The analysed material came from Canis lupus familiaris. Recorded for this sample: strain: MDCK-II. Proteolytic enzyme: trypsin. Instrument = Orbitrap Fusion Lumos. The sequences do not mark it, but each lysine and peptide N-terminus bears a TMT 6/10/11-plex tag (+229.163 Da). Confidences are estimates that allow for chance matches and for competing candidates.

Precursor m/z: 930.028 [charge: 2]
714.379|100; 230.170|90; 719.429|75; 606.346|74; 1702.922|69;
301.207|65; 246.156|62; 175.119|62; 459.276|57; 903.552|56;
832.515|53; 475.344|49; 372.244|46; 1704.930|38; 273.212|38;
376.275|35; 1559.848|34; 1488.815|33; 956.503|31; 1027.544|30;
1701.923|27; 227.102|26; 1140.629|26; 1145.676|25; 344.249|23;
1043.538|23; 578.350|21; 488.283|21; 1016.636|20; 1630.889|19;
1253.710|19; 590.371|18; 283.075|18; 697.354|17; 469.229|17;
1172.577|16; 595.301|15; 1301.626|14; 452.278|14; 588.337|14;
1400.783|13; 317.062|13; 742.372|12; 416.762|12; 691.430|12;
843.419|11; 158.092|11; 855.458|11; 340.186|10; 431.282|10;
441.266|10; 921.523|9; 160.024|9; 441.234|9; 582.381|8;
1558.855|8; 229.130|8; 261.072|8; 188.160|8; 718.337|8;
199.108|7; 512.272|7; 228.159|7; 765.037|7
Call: AASFLLALEPELEAR - confident
Modified residues: only the fixed ones; Intensity explained: 68%; Backbone bonds with an ion: 12 of 14; From protein: Dolichyl-diphosphooligosaccharide--protein glycosyltransferase subunit 1 (RPN1, E2RQ08); Protein positions: 66-80; Taxon: Canis lupus
Labelled peaks:
175.119: y1+ +R
246.156: y2+ +A
488.283: y4+ +LE
714.379: y6+ +PE
843.419: y7+ +E
956.503: y8+ +L
1027.544: y9+ +A
1140.629: y10+ +L
1253.710: y11+ +L
1400.783: y12+ +F
1558.855: y14+ +AS
301.207: b1+ +A
372.244: b2+ +A
459.276: b3+ +S
606.346: b4+ +F
719.429: b5+ +L
832.515: b6+ +L
903.552: b7+ +A
1016.636: b8+ +L
1145.676: b9+ +E
158.092: y1-NH3+
229.130: y2-NH3+
697.354: y6-NH3+
441.266: b3-H2O+
588.337: b4-H2O+
273.212: a1+
344.249: a2+
431.282: a3+
578.350: a4+
921.523: p-NH3++
199.108: int EP-CO
227.102: int EP
340.186: int LEP
469.229: int LEPE
230.170: tag ion